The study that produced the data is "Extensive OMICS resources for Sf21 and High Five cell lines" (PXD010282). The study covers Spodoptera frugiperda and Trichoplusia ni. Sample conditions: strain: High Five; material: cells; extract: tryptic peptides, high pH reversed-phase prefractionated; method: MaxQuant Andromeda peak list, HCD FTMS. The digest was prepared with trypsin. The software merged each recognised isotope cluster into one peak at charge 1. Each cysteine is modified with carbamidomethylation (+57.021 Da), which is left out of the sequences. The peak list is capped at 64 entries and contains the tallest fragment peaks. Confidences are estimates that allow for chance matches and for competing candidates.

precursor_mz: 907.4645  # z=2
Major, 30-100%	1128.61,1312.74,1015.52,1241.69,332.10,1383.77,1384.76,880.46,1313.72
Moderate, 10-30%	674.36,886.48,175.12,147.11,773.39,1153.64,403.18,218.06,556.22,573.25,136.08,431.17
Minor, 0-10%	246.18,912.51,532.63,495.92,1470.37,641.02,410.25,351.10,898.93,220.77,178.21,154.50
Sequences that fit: {"CGNVAAILELNENLQR": "99%"}
Elemental formula: C75H128N24O26S | Calculated monoisotopic mass: 1812.9152 Da | Error: -0.4 ppm | Share of listed intensity explained: 62% | Backbone bonds with an ion: 10 of 15 | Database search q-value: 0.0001 | Order taken from the database: C1-G2, N11-Q15
Matched peaks: 175.12 [y(1)]; 773.39 [y(6)]; 886.48 [y(7)]; 1015.52 [y(8)]; 1128.61 [y(9)]; 1241.69 [y(10)]; 1312.74 [y(11)]; 1383.77 [y(12)]; 218.06 [b(2)]; 332.10 [b(3)]; 431.17 [b(4)]; 573.25 [b(6)]; 556.22 [b(6)-NH3]; 403.18 [a(4)]